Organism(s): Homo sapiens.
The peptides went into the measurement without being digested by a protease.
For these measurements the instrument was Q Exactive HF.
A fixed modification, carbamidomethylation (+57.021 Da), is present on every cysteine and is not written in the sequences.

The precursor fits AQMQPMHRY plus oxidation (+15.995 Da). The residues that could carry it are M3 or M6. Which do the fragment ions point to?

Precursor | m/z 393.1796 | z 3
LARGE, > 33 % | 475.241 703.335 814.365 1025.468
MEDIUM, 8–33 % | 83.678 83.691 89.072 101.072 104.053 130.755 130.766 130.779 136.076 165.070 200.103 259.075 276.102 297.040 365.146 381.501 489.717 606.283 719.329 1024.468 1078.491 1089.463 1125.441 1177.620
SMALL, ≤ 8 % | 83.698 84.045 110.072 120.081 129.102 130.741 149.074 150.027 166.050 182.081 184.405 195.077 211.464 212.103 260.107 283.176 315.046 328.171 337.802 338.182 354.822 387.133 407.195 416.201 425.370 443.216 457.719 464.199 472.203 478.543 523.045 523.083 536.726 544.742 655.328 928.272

Checked against y6++ at 416.201, y4 at 606.283 and y5 at 703.335: M3 fits, no fit for M6. With the modification at M3, the peptide reads AQM[+15.9949]QPMHRY.

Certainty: near certain
Peaks accounted for:
imm(Q-NH3): 84.045
imm(Q): 101.072
imm(M): 104.053
imm(H): 110.072
imm(Y): 136.076
y1: 182.081
b2: 200.103
y2: 338.182
y6++: 416.201
y7-CH4SO++: 457.719
y3: 475.241
y7++: 489.717
y4: 606.283
y5: 703.335
y6-NH3: 814.365
y8-NH3: 1089.463